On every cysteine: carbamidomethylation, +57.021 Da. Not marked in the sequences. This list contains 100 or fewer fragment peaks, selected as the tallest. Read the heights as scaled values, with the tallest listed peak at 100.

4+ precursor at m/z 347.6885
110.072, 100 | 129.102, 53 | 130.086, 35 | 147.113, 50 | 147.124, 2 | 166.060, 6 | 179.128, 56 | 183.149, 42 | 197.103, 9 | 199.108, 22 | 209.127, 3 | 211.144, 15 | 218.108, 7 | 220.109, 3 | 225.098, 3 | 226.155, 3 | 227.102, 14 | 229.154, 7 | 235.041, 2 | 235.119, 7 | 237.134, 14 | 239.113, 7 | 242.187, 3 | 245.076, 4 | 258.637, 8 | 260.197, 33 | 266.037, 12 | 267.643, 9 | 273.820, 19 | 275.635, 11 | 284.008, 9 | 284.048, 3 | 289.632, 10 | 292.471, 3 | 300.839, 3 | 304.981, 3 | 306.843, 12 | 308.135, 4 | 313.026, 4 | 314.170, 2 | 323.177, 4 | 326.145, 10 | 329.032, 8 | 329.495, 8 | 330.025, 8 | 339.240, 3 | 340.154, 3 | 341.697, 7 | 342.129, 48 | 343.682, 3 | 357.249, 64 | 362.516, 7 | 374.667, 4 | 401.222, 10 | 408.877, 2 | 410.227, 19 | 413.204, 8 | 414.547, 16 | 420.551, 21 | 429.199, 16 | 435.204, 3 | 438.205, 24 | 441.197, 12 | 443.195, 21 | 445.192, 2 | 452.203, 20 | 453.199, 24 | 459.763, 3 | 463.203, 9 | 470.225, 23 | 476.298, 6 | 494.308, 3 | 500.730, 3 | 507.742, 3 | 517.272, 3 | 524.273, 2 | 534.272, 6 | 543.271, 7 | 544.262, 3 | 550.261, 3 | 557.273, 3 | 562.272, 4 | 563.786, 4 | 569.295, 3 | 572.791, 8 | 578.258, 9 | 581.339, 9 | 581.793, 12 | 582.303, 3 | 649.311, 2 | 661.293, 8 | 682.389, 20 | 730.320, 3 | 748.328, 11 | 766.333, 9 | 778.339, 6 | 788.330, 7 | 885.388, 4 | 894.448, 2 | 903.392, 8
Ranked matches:
1) KPEDVHTSHPLK (0.99)
PTMs: none; Theoretical neutral mass: 1386.7256 Da; Error: -0.5 ppm; Matched intensity: 69%; From protein: RNA-binding protein 48 (RBM48, Q5RL73); Location: 351-362; Organism: Homo sapiens
Assigned peaks:
110.072  imm(H)
129.102  y1-H2O
130.086  y1-NH3
147.113  y1
179.128  y3²⁺
183.149  int. PL-CO
197.103  int. SH-CO
209.127  b2-NH3
211.144  int. PL
225.098  int. SH
226.155  b2
227.102  b4-NH3²⁺
235.119  int. HP
237.134  int. VH
239.113  int. HT
242.187  y2-H2O
245.076  int. ED
260.197  y2
273.820  y7³⁺
306.843  y8³⁺
308.135  int. HTS-H2O
326.145  int. HTS
339.240  y3-H2O
341.697  y6²⁺
342.129  int. PED
357.249  y3
401.222  y7-H2O²⁺
410.227  y7²⁺
414.547  b11³⁺
420.551  y11³⁺
441.197  int. PEDV
453.199  b4-NH3
459.763  y8²⁺
463.203  int. HTSH
470.225  b4
476.298  y4-H2O
494.308  y4
517.272  y9²⁺
569.295  b5
572.791  y10-H2O²⁺
578.258  int. PEDVH
581.339  y5
581.793  y10²⁺
682.389  y6

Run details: The sample under study is from Homo sapiens. Which fragmentation method? HCD.